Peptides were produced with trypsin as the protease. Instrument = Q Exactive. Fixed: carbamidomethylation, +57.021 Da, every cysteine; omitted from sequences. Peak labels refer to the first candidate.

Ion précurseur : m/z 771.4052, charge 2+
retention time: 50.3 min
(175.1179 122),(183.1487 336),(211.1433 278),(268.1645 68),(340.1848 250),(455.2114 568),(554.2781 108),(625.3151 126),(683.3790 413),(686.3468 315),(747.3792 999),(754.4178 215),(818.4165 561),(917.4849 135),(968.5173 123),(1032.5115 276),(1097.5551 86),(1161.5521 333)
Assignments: y1 at 175.12; y6 at 747.38; y7 at 818.42; y8 at 917.48; y9 at 1032.51; y10 at 1161.55; y12++ at 686.35; b3 at 268.16; b6 at 625.32; y6-CH4SO at 683.38; y7-CH4SO at 754.42; y9-CH4SO at 968.52; y10-CH4SO at 1097.56; internal LP-CO at 183.15; internal LP at 211.14; internal PLE at 340.18; internal PLED at 455.21; internal PLEDV at 554.28
Likeliest peptide: GLPLEDVAPQSM[+15.9949]LR (confidence 0.99)
Formula: C66H112N18O22S
Calculated monoisotopic mass: 1540.7919 Da
Matched intensity: 100%
Residues whose order the peaks leave open: G1-L2, P9-L13